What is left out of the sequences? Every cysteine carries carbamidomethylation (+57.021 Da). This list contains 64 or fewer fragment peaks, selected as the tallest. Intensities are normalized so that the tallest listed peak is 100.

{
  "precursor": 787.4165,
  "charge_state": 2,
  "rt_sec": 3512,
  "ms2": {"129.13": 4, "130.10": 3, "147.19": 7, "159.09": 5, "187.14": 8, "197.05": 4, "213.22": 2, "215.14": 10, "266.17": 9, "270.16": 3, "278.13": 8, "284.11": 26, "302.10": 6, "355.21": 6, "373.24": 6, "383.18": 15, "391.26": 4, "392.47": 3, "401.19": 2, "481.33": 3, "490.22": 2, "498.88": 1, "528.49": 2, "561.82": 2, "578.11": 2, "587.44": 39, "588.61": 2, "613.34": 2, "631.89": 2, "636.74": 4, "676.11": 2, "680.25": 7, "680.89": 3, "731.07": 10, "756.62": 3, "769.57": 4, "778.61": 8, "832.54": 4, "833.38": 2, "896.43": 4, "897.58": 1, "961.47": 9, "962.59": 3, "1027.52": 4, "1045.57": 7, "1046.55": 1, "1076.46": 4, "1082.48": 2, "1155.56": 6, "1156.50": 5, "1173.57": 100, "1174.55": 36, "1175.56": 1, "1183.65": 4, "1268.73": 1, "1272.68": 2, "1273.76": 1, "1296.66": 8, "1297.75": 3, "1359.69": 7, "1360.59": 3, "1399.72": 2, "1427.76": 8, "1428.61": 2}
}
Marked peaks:
* 129.13 = y1-18
* 147.19 = y1
* 187.14 = a2
* 197.05 = b2-18
* 215.14 = b2
* 278.13 = y2
* 284.11 = b3-18
* 302.10 = b3
* 383.18 = b4-18
* 391.26 = y3
* 401.19 = b4
* 587.44 = y10^2+
* 613.34 = b6
* 636.74 = y11^2+
* 680.25 = y12^2+
* 731.07 = y13^2+
* 778.61 = p-18^2+
* 832.54 = y7
* 833.38 = y7 M+1
* 961.47 = y8
* 962.59 = y8 M+1
* 1076.46 = y9
* 1173.57 = y10
* 1174.55 = y10 M+1
* 1183.65 = b11
* 1296.66 = b12
* 1297.75 = b12 M+1
* 1359.69 = y12
* 1360.59 = y12 M+1
* 1399.72 = a13
* 1427.76 = b13
* 1428.61 = b13 M+1
Candidate: LTSVPDEGREVLMK (secure, 99%)
Calculated mass: 1572.8181 Da | Cleavages seen: 10 of 13 | From protein: Apolipoprotein Bb, tandem duplicate 1 isoform X1 (apobb.1, A0A8M2B7H0)

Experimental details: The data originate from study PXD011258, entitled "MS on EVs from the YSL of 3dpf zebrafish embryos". This sample is of Danio rerio origin. The study characterises extracellular vesicles (exosomes) in zebrafish using CD63-pHluorin as a marker. EVs from cultured zebrafish fibroblasts were profiled first. Then EVs from dissociated 3 dpf embryos expressing CD63-pHluorin in the yolk syncytial layer were enriched by GFP-trap and compared with a background pull-down from non-expressing control embryos. The sample: material: extracellular vesicles. Digest: trypsin. The instrument was LTQ Orbitrap, and the fragmentation method was HCD. Fragment tolerance: 0.5 m/z.